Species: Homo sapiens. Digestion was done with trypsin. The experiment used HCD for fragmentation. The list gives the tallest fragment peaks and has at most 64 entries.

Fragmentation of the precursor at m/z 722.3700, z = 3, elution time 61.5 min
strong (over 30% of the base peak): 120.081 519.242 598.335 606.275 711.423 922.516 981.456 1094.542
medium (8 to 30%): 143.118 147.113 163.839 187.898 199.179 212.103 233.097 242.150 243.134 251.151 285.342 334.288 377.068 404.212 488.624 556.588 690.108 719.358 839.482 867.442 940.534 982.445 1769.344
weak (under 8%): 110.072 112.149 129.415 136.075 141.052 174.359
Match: HLSFLLQTMLDFLSDQEK (0.99)
Explained intensity: 75%
Species: Homo sapiens
Stretches of unproven order: H1-L2, S3-F4, D11-F12, Q16-E17
Peak annotations: y_5 at 606.275, b_5 at 598.335, y_8 at 981.456, y_9 at 1094.542, y_4 at 519.242, imm. F at 120.081, b_6 at 711.423, b_8-H2O at 922.516, y_6 at 719.358, y_3 at 404.212, b_7 at 839.482, b_8 at 940.534, b_2 at 251.151, int(LQ) at 242.150, b_4^2 at 243.134, y_1 at 147.113, int(TM) at 233.097, imm. H at 110.072